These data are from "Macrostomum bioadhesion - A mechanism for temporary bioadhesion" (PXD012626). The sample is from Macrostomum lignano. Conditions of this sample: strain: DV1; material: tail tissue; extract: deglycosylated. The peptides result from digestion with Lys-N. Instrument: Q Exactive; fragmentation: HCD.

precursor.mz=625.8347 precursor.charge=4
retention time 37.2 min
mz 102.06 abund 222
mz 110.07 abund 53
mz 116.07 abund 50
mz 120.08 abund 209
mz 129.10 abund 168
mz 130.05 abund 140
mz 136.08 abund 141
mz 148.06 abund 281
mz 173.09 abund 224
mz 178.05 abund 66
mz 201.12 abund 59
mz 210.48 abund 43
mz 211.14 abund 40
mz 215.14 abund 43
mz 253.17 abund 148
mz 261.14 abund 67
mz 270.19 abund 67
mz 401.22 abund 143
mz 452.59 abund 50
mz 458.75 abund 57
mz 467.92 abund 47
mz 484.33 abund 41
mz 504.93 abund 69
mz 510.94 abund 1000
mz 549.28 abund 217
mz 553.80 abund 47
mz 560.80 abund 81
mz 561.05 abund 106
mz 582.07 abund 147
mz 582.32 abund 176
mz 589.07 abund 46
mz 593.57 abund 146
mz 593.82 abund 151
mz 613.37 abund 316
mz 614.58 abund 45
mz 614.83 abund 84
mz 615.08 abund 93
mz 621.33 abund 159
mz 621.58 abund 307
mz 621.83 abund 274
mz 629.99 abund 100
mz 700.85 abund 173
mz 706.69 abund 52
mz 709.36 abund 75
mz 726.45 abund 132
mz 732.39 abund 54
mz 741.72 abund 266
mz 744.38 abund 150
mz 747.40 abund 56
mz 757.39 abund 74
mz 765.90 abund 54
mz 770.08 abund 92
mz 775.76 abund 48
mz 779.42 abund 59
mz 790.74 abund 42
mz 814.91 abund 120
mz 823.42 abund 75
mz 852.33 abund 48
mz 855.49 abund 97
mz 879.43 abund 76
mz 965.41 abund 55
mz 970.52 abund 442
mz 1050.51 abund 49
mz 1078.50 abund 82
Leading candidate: IRITELEDISERERTRAGNLE [0.99]
Modified residues: none
Share of listed intensity explained: 63%
Cleavages seen: 12 of 20
Neutral mass: 2499.310 Da
Termini: one end was not made by the enzyme
Stretches of unproven order: I1-R2, S10-E11, R12-E13, R14-N19
What each peak is:
mz 102.06 abund 222 (imm(E))
mz 110.07 abund 53 (?)
mz 116.07 abund 50 (?)
mz 120.08 abund 209 (?)
mz 129.10 abund 168 (?)
mz 130.05 abund 140 (y1-H2O)
mz 136.08 abund 141 (?)
mz 148.06 abund 281 (y1)
mz 173.09 abund 224 (?)
mz 178.05 abund 66 (?)
mz 201.12 abund 59 (internal-IS)
mz 210.48 abund 43 (?)
mz 211.14 abund 40 (?)
mz 215.14 abund 43 (internal-IT)
mz 253.17 abund 148 (b2-NH3)
mz 261.14 abund 67 (y2)
mz 270.19 abund 67 (b2)
mz 401.22 abund 143 (y10+++)
mz 452.59 abund 50 (?)
mz 458.75 abund 57 (y8++)
mz 467.92 abund 47 (?)
mz 484.33 abund 41 (b4)
mz 504.93 abund 69 (?)
mz 510.94 abund 1000 (y13+++)
mz 549.28 abund 217 (y14+++)
mz 553.80 abund 47 (?)
mz 560.80 abund 81 (?)
mz 561.05 abund 106 (?)
mz 582.07 abund 147 (?)
mz 582.32 abund 176 (?)
mz 589.07 abund 46 (?)
mz 593.57 abund 146 (?)
mz 593.82 abund 151 (?)
mz 613.37 abund 316 (b5)
mz 614.58 abund 45 (?)
mz 614.83 abund 84 (?)
mz 615.08 abund 93 (?)
mz 621.33 abund 159 (prec-H2O++++)
mz 621.58 abund 307 (prec-NH3++++)
mz 621.83 abund 274 (prec-NH3++++ 13C)
mz 629.99 abund 100 (y16+++)
mz 700.85 abund 173 (y12-NH3++)
mz 706.69 abund 52 (y18+++)
mz 709.36 abund 75 (y12++)
mz 726.45 abund 132 (b6)
mz 732.39 abund 54 (?)
mz 741.72 abund 266 (?)
mz 744.38 abund 150 (y19+++)
mz 747.40 abund 56 (b19+++)
mz 757.39 abund 74 (y13-NH3++)
mz 765.90 abund 54 (y13++)
mz 770.08 abund 92 (?)
mz 775.76 abund 48 (?)
mz 779.42 abund 59 (?)
mz 790.74 abund 42 (?)
mz 814.91 abund 120 (y14-NH3++)
mz 823.42 abund 75 (y14++)
mz 852.33 abund 48 (?)
mz 855.49 abund 97 (b7)
mz 879.43 abund 76 (y15-NH3++)
mz 965.41 abund 55 (?)
mz 970.52 abund 442 (b8)
mz 1050.51 abund 49 (?)
mz 1078.50 abund 82 (?)